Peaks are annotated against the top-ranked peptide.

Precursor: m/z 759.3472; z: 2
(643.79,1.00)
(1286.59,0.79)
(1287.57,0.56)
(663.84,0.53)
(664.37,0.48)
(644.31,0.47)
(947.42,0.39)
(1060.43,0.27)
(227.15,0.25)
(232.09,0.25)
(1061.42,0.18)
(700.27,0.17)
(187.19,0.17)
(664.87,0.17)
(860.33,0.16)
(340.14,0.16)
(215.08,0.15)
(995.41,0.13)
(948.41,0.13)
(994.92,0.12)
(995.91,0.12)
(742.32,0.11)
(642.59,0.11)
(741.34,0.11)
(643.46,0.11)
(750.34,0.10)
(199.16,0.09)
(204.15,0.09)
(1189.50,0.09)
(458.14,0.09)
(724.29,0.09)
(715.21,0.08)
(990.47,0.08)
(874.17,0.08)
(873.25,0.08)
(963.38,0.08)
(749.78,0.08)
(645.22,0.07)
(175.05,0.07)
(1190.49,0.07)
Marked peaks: {"y1+": 175.05, "y5+": 700.27, "y6+": 860.33, "y7+": 947.42, "y8+": 1060.43, "y9+": 1189.50, "y10+": 1286.59, "y10++": 643.79, "y11++": 724.29, "b2+": 232.09, "b4+": 458.14, "a2+": 204.15, "precursor-H2O++": 750.34, "y7+ 13C": 948.41, "y8+ 13C": 1061.42, "y9+ 13C": 1190.49, "y10+ 13C": 1287.57}
Best hit: AC(cam)PELSC(cam)PLWER (99%)
Modifications: carbamidomethylation on C2 and carbamidomethylation on C7
Elemental formula: C65H100N18O20S2
Intensity explained: 54%
Protein match: Kielin/chordin-like protein (Kcp, Q3U492)
Residues: 1121-1132
Observed mass: 1516.680 Da
Order not shown by the fragments: P8-E11

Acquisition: Sample origin: Mus musculus. Protease for the digest: trypsin. MS/MS on Orbitrap Fusion Lumos, fragmentation by HCD. The fragment scans are low resolution (about ±0.5 m/z).